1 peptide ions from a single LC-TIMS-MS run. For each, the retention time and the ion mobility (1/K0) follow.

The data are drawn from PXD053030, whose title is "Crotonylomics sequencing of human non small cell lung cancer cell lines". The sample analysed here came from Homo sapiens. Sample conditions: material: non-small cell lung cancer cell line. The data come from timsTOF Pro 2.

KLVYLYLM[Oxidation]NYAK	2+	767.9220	38.5	1.073